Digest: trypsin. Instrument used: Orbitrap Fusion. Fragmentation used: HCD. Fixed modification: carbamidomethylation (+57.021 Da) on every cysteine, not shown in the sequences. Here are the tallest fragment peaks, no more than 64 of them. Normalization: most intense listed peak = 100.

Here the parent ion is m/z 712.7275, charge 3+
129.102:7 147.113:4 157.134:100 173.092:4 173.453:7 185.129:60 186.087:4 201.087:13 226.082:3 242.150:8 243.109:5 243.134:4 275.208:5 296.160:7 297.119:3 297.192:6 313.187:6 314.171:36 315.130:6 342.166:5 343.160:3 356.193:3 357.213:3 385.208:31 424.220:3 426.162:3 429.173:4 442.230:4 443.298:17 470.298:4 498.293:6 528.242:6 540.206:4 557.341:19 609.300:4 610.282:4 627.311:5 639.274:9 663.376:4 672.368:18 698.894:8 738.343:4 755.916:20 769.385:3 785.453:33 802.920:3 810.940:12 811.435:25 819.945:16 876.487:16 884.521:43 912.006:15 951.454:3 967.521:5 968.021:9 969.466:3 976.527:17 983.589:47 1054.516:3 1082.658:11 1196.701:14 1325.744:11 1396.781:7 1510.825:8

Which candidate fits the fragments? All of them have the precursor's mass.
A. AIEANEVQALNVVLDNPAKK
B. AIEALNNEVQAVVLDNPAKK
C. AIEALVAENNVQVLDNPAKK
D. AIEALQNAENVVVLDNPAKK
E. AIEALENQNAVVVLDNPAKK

Choice D, AIEALQNAENVVVLDNPAKK. How many b and y ions match? 14 for A, 16 for B, 15 for C, 26 for D and 18 for E.

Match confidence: 0.99
Ion assignments: 129.102 -> y1-H2O | 147.113 -> y1 | 157.134 -> a2 | 173.092 -> int(EA-CO) | 185.129 -> b2 | 186.087 -> int(NA) | 201.087 -> int(EA) | 242.150 -> int(LQ) | 243.109 -> int(QN) | 243.134 -> int(IE) | 275.208 -> y2 | 296.160 -> b3-H2O | 297.119 -> int(NAE-H2O) | 297.192 -> int(PAK) | 313.187 -> int(ALQ) | 314.171 -> b3 | 315.130 -> int(NAE) | 343.160 -> int(ENV) | 356.193 -> int(LQN) | 357.213 -> a4 | 385.208 -> b4 | 429.173 -> int(NAEN) | 442.230 -> int(EALQ) | 443.298 -> y4 | 470.298 -> a5 | 498.293 -> b5 | 557.341 -> y5 | 663.376 -> y12^2+ | 672.368 -> y6 | 698.894 -> y13^2+ | 755.916 -> y14^2+ | 785.453 -> y7 | 810.940 -> y15-H2O^2+ | 811.435 -> b8 | 819.945 -> y15^2+ | 876.487 -> y16^2+ | 884.521 -> y8 | 912.006 -> y17^2+ | 967.521 -> y18-H2O^2+ | 968.021 -> y18-NH3^2+ | 976.527 -> y18^2+ | 983.589 -> y9 | 1054.516 -> b10 | 1082.658 -> y10 | 1196.701 -> y11 | 1325.744 -> y12 | 1396.781 -> y13 | 1510.825 -> y14